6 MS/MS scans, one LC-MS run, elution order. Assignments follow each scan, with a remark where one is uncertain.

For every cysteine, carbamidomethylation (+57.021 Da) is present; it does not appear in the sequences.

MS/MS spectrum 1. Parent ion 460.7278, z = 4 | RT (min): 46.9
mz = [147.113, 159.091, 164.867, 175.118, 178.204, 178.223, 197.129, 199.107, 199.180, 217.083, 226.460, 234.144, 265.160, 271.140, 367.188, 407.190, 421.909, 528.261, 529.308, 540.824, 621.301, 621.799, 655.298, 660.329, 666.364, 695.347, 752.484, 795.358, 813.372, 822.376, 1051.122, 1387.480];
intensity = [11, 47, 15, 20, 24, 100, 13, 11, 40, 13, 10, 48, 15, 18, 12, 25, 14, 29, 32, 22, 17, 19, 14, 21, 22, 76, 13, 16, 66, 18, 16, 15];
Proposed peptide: TPSEALWK(+114.04)PTHEDSK
Certainty: good
Precursor error: +1.2 ppm; Matched intensity: 35%; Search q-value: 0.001
Fragment matches:
  147.113 y1+
  159.091 immonium W
  199.107 b2+
  234.144 y2+
  407.190 y7++
  528.261 y8++
  621.301 y9++
  621.799 y9++ isotope
  795.358 y7-H2O+
  813.372 y7+

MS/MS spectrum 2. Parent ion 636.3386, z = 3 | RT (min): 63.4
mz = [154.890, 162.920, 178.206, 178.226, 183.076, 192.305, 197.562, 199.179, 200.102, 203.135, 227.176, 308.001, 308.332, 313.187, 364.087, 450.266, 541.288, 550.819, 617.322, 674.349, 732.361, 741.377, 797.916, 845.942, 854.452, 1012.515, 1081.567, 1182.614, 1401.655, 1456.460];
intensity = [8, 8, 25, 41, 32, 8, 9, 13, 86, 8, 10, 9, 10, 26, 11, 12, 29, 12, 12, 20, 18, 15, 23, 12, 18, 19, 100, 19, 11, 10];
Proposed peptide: AQILGGANTPYEK(+114.04)GVFK
Certainty: fair
Close rivals: AQILGGANTPYEKGVFK(+114.04) - speculative
Localization is not certain.
Fragment matches, taking the likeliest candidate:
  183.076 b2-NH3+
  199.179 int IL-CO
  200.102 b2+
  227.176 int IL
  313.187 b3+
  450.266 y4+
  541.288 y8++
  732.361 y13-H2O++
  741.377 y13++
  797.916 y14++
  845.942 y15-NH3++
  854.452 y15++
  1081.567 y8+
  1182.614 y9+

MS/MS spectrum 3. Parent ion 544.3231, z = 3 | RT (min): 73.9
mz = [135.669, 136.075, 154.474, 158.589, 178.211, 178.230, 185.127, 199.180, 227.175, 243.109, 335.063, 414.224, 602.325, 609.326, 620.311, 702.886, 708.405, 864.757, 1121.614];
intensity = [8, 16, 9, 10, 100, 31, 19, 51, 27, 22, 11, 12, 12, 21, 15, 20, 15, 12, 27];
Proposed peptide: ILLAVNGK(+114.04)VFDVTK
Certainty: good
Precursor error: +1.3 ppm; Matched intensity: 40%; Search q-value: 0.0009
Fragment matches:
  199.180 a2+
  227.175 b2+
  602.325 y10-NH3++
  609.326 y5+
  702.886 y12++
  708.405 y6+
  1121.614 y9+

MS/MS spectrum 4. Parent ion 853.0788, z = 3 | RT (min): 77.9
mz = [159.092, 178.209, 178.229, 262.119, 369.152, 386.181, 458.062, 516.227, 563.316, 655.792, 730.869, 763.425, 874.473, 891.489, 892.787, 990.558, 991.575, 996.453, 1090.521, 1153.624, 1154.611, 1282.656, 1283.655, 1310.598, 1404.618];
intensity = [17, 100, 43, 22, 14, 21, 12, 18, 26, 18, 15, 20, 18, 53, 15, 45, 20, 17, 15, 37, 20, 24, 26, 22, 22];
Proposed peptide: QAWFIENEEQEYVQTVK(+114.04)SSK
Certainty: good
Precursor error: +0.5 ppm; Matched intensity: 52%; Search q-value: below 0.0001
Fragment matches:
  159.092 immonium W
  369.152 b3-NH3+
  386.181 b3+
  516.227 b4-NH3+
  563.316 y4+
  763.425 y6+
  874.473 y7-NH3+
  891.489 y7+
  990.558 y8+
  1153.624 y9+
  1282.656 y10+
  1283.655 y10+ isotope
  1404.618 b11+

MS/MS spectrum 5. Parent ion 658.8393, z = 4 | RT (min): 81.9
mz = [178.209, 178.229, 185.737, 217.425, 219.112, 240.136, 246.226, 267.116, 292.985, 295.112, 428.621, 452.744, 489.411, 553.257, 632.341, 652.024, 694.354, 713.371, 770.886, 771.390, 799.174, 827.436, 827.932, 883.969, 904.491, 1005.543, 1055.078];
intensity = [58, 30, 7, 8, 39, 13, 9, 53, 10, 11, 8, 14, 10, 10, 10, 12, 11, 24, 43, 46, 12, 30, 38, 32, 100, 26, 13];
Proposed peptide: YMETVK(+114.04)LLDYTEKPLYENLR
Certainty: good
Precursor error: +1.0 ppm; Matched intensity: 59%; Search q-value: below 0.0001
Fragment matches:
  267.116 a2+
  295.112 b2+
  452.744 y7++
  694.354 y5+
  713.371 y11++
  770.886 y12++
  771.390 y12++ isotope
  827.436 y13++
  827.932 y13++ isotope
  883.969 y14++
  904.491 y7+

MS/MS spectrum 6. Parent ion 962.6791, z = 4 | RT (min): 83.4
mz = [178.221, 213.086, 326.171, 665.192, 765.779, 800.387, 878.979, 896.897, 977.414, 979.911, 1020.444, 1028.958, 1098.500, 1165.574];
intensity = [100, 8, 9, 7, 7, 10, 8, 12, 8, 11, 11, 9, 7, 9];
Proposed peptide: QSVDGK(+114.04)APLATGEDDDDEVPDLVENFDEASKNEAN
Certainty: tentative
Fragment matches:
  326.171 int EVP
  800.387 b7+
  977.414 y9+
  1020.444 b19-NH3++
  1028.958 b19++
  1165.574 b11-NH3+

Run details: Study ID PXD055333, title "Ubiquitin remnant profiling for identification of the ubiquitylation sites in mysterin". This one is from Homo sapiens. Recorded for this sample: strain: HEK293T; material: cells; genotype: mysterin wild type overexpression; extract: K-ε-GG ubiquitin remnant peptide enrichment. Protease for the digest: trypsin. Recorded with HCD fragmentation (instrument: Orbitrap Fusion Lumos).